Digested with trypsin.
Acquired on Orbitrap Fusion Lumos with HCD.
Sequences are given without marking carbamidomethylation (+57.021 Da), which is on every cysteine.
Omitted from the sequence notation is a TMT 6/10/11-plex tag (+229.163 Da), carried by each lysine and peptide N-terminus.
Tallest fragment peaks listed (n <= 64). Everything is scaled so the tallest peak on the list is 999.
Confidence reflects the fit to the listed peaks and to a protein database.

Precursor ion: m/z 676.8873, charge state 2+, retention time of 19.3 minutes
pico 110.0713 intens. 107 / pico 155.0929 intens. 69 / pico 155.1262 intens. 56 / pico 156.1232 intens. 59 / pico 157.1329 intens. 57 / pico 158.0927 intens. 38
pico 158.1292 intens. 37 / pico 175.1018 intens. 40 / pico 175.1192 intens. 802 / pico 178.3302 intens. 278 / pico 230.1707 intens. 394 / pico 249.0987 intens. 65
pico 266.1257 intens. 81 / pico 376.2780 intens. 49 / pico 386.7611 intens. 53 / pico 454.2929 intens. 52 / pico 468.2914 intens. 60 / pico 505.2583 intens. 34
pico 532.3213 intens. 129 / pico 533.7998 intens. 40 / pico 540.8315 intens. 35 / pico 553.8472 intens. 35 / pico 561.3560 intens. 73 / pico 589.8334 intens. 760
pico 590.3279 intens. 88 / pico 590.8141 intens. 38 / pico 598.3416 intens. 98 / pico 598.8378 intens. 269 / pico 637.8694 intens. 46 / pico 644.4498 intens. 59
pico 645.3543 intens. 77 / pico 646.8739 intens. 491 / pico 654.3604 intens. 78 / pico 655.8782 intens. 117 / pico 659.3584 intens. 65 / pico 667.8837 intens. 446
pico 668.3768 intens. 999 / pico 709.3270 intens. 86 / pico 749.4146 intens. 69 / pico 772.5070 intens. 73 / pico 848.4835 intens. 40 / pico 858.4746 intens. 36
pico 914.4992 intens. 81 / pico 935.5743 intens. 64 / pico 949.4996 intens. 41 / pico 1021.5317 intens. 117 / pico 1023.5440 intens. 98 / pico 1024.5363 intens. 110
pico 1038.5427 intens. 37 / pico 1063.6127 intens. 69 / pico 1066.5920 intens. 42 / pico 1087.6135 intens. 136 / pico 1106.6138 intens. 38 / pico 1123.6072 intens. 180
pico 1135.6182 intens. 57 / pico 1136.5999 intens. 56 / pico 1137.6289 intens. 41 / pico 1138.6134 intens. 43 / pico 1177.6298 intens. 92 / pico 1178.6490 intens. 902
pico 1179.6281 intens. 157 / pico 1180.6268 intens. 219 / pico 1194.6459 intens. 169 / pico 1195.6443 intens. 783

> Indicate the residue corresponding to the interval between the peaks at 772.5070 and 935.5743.
They sit 163.0673 apart, and that matches tyrosine (Y) (residue mass 163.0633).

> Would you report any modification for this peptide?
The answer is no.

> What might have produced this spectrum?
GKGAYQDR
Confidence: 98%

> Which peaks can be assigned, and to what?
| m/z | ion |
|---|---|
| 158.0927 | y1-NH3 |
| 175.1192 | y1 |
| 230.1707 | cleaved tag |
| 386.7611 | b4²⁺ |
| 468.2914 | b5²⁺ |
| 532.3213 | b6²⁺ |
| 533.7998 | y7²⁺ |
| 589.8334 | b7²⁺ |
| 644.4498 | b2 |
| 667.8837 | prec-H2O²⁺ |
| 668.3768 | prec-NH3²⁺ |
| 709.3270 | y6 |
| 772.5070 | b4 |
| 935.5743 | b5 |
| 1066.5920 | y7 |
| 1178.6490 | b7 |

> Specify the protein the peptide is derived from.
T-complex protein 1 subunit delta (CCT4, P50991), residues 20 to 27.

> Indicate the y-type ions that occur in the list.
y1, y6 and y7.

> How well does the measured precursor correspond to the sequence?
The m/z should be 676.8880 in theory, so the error is -1.0 ppm.